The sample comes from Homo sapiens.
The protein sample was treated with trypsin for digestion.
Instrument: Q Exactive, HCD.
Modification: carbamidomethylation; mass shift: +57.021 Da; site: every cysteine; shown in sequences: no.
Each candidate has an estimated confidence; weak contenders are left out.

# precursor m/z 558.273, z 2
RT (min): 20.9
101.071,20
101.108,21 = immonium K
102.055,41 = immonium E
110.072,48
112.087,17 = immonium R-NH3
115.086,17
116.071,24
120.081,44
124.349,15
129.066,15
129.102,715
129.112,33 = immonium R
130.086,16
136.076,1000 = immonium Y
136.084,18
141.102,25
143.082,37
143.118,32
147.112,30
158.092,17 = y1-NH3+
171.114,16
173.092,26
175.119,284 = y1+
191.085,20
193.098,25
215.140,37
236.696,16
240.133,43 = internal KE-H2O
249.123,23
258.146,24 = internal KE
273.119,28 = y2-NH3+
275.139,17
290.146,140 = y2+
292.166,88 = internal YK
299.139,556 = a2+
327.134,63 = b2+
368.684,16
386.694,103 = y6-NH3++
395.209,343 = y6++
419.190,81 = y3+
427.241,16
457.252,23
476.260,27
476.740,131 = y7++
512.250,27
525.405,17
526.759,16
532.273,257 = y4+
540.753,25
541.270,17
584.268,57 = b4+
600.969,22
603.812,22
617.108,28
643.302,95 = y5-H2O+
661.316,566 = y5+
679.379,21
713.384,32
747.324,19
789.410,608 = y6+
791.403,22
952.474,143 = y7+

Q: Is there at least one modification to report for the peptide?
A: No modifications to list.

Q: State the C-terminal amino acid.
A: Arginine, symbol R.

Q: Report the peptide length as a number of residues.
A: 8 residues long.

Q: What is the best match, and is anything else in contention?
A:
1. YYKEIEDR (near certain)

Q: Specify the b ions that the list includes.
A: b2 and b4.